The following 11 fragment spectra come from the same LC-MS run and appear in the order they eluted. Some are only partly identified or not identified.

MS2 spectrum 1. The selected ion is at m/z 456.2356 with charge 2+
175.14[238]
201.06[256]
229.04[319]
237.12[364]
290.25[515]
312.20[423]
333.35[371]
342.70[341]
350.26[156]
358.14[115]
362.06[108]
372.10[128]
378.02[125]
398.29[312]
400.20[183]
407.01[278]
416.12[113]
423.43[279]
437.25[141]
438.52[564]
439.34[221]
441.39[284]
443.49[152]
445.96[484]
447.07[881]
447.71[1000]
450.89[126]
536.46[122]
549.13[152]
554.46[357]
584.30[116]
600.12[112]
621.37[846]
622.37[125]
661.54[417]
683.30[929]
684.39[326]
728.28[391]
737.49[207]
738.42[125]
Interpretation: VEELEHR
How sure: high
Mass error: +6.4 ppm
Cleavages seen: 6 of 6
Species: Homo sapiens
Observed mass: 910.457 Da
Stretches of unproven order: none
Ions assigned:
mz,ion
175.14,y1 +R
312.20,y2 +H
441.39,y3 +E
554.46,y4 +L
683.30,y5 +E
407.01,y6++ +E
229.04,b2 +VE
358.14,b3 +E
600.12,b5 +LE
737.49,b6 +H
201.06,a2
447.07,p-H2O++
684.39,y5 isotope
738.42,b6 isotope

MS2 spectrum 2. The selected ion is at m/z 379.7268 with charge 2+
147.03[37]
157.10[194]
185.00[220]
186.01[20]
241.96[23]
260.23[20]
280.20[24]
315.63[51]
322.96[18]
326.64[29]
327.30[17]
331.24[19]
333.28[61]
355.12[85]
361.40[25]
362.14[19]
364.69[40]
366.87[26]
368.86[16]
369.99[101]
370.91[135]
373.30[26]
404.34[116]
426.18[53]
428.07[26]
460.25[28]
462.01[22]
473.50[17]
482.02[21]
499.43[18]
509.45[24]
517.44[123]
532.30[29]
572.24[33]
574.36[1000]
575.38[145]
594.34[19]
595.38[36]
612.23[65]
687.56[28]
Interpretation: LAGLAADK
How sure: high
Mass error: +7.4 ppm
Cleavages seen: 5 of 7
Species: Homo sapiens
Observed mass: 757.439 Da
Stretches of unproven order: L1-A2, A6-D7
Ions assigned:
mz,ion
147.03,y1 +K
333.28,y3 +AD
404.34,y4 +A
517.44,y5 +L
574.36,y6 +G
185.00,b2 +LA
241.96,b3 +G
355.12,b4 +L
426.18,b5 +A
612.23,b7 +AD
157.10,a2
370.91,p-H2O++
575.38,y6 isotope

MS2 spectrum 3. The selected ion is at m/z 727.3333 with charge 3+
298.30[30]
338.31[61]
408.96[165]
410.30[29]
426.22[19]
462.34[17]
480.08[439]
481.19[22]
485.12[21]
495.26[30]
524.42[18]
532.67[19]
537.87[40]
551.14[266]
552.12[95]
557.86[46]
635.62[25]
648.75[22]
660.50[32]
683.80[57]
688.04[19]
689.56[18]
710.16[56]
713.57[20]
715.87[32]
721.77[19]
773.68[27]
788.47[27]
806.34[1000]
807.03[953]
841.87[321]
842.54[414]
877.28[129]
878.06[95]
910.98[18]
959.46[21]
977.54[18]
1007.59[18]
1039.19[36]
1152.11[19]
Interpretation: EPEAAAPAPGTGGDSVC[+71.0371]GETHR
How sure: high
Species: Homo sapiens
Observed mass: 2178.978 Da
Ions assigned:
mz,ion
959.46,y8
806.34,y16++
841.87,y17++ +A
877.28,y18++ +A
551.14,b6-H2O
408.96,b4-H2O or b9-H2O++
480.08,y8++ or b5-H2O
552.12,b6-H2O isotope

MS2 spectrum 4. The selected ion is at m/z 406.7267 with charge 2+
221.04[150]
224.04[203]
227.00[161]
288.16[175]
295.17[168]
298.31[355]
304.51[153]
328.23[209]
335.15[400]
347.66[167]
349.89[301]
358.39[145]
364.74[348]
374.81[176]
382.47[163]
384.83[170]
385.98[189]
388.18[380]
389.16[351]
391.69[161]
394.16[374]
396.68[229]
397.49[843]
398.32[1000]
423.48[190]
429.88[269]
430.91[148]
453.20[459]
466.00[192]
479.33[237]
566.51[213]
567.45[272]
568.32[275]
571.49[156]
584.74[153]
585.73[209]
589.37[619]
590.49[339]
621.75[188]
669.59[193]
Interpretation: not identified
Observed mass: 811.439 Da

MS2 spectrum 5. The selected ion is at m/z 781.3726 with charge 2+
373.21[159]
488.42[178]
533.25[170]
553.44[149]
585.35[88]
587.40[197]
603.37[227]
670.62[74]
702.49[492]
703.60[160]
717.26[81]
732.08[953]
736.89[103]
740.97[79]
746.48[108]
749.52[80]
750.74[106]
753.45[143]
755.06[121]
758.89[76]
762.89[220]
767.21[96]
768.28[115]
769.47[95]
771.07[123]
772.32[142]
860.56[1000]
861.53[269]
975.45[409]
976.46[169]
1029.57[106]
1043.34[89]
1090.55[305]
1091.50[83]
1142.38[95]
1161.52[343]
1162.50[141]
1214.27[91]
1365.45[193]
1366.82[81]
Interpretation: VPGFADDPTELAC[+71.0371]R
How sure: high
Species: Homo sapiens
Observed mass: 1560.731 Da
Ions assigned:
mz,ion
533.25,y4
860.56,y7 +PTE
975.45,y8 +D
488.42,y8++
1090.55,y9 +D
1161.52,y10 +A
1365.45,y12 +GF
732.08,y13++ +P
587.40,b6
702.49,b7 +D
1029.57,b10 +PTE
1142.38,b11 +L
746.48,y6-NH3
373.21,a4
772.32,p-H2O++
703.60,b7 isotope
861.53,y7 isotope
976.46,y8 isotope
1091.50,y9 isotope
1162.50,y10 isotope

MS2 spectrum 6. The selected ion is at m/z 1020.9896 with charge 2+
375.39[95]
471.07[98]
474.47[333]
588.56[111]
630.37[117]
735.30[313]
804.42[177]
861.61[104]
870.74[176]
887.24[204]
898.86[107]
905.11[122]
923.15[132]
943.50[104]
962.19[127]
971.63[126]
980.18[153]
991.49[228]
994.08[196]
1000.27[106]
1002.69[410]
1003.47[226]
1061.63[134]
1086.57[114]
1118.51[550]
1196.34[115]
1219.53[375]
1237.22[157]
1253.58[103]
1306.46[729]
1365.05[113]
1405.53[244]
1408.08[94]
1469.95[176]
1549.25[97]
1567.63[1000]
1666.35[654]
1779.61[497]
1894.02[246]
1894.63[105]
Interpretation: MFVEEVSTGQEC[+71.0371]GVVLDK
How sure: high
Species: Homo sapiens
Observed mass: 2039.965 Da
Ions assigned:
mz,ion
375.39,y3 +LDK
474.47,y4 +V
630.37,y6 +GV
804.42,y7 +C[+71.0371]
1061.63,y9 +QE
1118.51,y10 +G
1219.53,y11 +T
1306.46,y12 +S
1405.53,y13 +V
735.30,b6
923.15,b8 +ST
980.18,b9 +G
1237.22,b11 +QE
1567.63,b14 +C[+71.0371]GV
1666.35,b15 +V
1779.61,b16 +L
1894.63,b17 +D
905.11,b8-H2O
962.19,b9-H2O

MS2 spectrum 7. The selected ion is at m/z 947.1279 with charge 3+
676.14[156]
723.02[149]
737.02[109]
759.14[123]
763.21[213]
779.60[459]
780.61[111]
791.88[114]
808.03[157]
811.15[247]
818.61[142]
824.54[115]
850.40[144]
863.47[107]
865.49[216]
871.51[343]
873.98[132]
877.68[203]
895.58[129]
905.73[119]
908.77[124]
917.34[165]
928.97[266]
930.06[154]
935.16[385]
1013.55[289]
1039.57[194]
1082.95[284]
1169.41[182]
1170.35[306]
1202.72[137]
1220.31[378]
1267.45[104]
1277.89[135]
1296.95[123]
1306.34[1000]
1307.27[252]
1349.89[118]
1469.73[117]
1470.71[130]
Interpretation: VEGDTC[+71.0371]SLNEFTITGSTYAPIGEVHK
How sure: high
Species: Homo sapiens
Observed mass: 2838.362 Da
Ions assigned:
mz,ion
779.60,y7
850.40,y8 +A
1013.55,y9 +Y
737.02,y14++
1082.95,y20++
1169.41,y21++ +C[+71.0371]
1220.31,y22++ +T
1277.89,y23++ +D
1306.34,y24++ +G
871.51,y24+++
676.14,b6
763.21,b7 +S
863.47,b16++
780.61,y7 isotope

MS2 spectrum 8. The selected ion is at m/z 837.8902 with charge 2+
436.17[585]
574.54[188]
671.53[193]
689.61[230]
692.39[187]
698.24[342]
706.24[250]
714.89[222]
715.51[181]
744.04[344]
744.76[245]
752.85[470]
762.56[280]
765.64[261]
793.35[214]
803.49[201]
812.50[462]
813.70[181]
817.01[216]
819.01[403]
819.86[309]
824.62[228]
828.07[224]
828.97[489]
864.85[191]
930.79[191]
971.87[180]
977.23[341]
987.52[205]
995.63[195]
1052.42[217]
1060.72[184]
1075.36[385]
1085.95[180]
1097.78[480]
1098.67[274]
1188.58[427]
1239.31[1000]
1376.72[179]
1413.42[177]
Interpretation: AVQGMLDFDYVC[+71.0371]SR
How sure: high
Species: Homo sapiens
Observed mass: 1673.766 Da
Ions assigned:
mz,ion
436.17,y3 +C[+71.0371]SR
698.24,y5 +YV
1075.36,y8 +DFD
1188.58,y9 +L
1376.72,y11 +GM
752.85,y12++ +Q
977.23,b9
1239.31,b11 +YV
1413.42,b12 +C[+71.0371]
793.35,y13-H2O++
828.97,p-H2O++

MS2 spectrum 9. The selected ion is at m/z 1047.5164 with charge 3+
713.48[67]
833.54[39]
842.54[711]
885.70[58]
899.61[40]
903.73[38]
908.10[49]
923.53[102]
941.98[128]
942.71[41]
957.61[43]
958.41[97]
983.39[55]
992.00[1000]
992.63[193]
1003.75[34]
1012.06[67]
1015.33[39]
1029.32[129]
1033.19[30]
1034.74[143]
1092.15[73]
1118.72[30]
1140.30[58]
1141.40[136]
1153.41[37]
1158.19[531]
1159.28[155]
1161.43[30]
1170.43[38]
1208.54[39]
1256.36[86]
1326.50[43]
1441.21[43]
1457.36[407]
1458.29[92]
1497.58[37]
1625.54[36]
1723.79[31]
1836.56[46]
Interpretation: EEEGLANGSAAEPAMPNTYGVEPLPQEVLK
How sure: high
Mass error: +8.1 ppm
Cleavages seen: 11 of 29
Species: Homo sapiens
Observed mass: 3139.527 Da
Stretches of unproven order: E1-A6, N7-A10, P13-A14, P16-Y19, G20-E22, P25-V28, L29-K30
Ions assigned:
mz,ion
713.48,y6
923.53,y8 +PL
1208.54,y11 +GVE
842.54,y15++
908.10,y16++ +M
992.00,y18++ +PA
1092.15,y20++ +AE
1256.36,y24++
958.41,b10
1029.32,b11 +A
1326.50,b14 +EPA
1457.36,b15 +M
1158.19,b23++
1441.21,b28++
833.54,y15-H2O++
1118.72,y21-H2O++
1140.30,b12-H2O
1141.40,b12-NH3
1458.29,b15 isotope

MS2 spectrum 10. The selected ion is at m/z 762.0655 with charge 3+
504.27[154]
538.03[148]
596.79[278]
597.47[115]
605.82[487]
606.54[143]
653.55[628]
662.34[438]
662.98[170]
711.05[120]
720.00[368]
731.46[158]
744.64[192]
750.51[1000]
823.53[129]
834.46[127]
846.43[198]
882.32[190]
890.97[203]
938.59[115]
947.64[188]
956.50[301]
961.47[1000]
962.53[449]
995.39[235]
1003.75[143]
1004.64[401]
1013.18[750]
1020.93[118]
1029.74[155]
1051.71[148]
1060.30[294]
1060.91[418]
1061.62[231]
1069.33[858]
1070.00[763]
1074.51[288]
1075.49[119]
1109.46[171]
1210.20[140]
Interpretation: FNEFMTSKPKIHC[+71.0371]FRSLK
How sure: low
Runners-up: IITHPNFNGNTLDNDIMLIK via the M+1 peak, very low
The fragments do not clearly separate these candidates.
Observed mass: 2283.175 Da
Ions assigned for the leading candidate:
mz,ion
961.47,y7
1074.51,y8 +I
947.64,y15++
1069.33,y17++ +NE
605.82,b10++
662.34,b11++ +I
1013.18,b16++
1070.00,b17++ +L
938.59,y15-H2O++
596.79,b10-H2O++
653.55,b11-H2O++
538.03,y8++ or b4
962.53,y7 isotope
1075.49,y8 isotope

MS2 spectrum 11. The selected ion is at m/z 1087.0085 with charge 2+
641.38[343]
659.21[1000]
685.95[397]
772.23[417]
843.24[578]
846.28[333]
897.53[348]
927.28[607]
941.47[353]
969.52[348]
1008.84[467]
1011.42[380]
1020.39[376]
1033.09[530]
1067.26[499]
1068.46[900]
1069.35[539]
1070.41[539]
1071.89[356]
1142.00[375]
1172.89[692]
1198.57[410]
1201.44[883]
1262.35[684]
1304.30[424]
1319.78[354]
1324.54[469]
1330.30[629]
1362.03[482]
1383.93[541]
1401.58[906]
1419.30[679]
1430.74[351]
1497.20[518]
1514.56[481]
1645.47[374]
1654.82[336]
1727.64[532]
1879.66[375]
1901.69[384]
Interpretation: DDSQAAAIAENNNSIMSFFK
How sure: high
Mass error: +10.6 ppm
Cleavages seen: 7 of 19
Species: Homo sapiens
Observed mass: 2172.002 Da
Stretches of unproven order: D1-Q4, A5-I8, N11-I15, S17-F18, F19-K20
Ions assigned:
mz,ion
659.21,y5
1201.44,y10
1330.30,y11 +E
1401.58,y12 +A
1727.64,y16
843.24,b9
1645.47,b16
1879.66,b18 +SF
772.23,b8 or y6
1514.56,y13 or b15

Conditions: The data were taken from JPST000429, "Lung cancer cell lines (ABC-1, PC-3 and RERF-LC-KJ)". The sample derives from Homo sapiens. Experimental condition: strain: RERF-LC-KJ; material: cells; health: lung adenocarcinoma. Protein digestion was performed with trypsin. Instrument: LTQ Orbitrap, CID. Fragments were measured at unit resolution, so match them within 0.5 m/z.